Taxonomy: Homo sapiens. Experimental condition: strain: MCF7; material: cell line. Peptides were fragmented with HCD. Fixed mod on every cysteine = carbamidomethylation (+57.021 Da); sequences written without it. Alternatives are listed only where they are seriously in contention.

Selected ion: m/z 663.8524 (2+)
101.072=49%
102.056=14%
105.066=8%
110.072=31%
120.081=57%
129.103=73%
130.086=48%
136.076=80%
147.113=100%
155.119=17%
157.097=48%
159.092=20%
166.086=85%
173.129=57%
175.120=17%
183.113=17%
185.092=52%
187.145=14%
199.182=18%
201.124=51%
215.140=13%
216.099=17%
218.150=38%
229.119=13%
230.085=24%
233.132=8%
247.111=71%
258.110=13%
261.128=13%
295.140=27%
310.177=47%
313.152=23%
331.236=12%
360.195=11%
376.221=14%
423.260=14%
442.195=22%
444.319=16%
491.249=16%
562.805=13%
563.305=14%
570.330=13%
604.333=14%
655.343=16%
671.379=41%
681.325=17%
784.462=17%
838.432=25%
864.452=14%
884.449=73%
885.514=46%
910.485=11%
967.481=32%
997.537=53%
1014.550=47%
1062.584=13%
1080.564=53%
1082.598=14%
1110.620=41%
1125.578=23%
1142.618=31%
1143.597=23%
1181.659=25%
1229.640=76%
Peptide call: PSQETITFLYK 99%
Modified residues: none | Chemical formula: C62H95N13O19 | Calculated mass: 1325.6867 Da | Precursor mass error: +2.7 ppm | Protein: DNA mismatch repair protein Msh6 (MSH6, P52701) | Species: Homo sapiens
Identified fragments: 101.072 -> Imm-Q, 102.056 -> Imm-E, 120.081 -> Imm-F, 129.103 -> y1-H2O+, 130.086 -> y1-NH3+, 136.076 -> Imm-Y, 147.113 -> y1+, 157.097 -> a2+, 185.092 -> b2+, 187.145 -> internal-TI-CO, 215.140 -> internal-TI, 216.099 -> internal-SQ, 258.110 -> internal-QE, 295.140 -> b3-H2O+, 310.177 -> y2+, 313.152 -> b3+, 423.260 -> y3+, 442.195 -> b4+, 562.805 -> y9-H2O++, 563.305 -> y9-H2O++ iso1, 570.330 -> y4+, 655.343 -> precursor-NH3++, 671.379 -> y5+, 784.462 -> y6+, 885.514 -> y7+, 997.537 -> y8-NH3+, 1014.550 -> y8+, 1125.578 -> y9-NH3+, 1142.618 -> y9+, 1229.640 -> y10+
Another precursor seems to contribute: VM(ox)LESFIDTQK/2 at m/z 663.83, with 247.111 -> b2+, 360.195 -> b3+, 376.221 -> y3+, 491.249 -> y4+, 604.333 -> y5+, 838.432 -> y7+, 967.481 -> y8+, 1080.564 -> y9+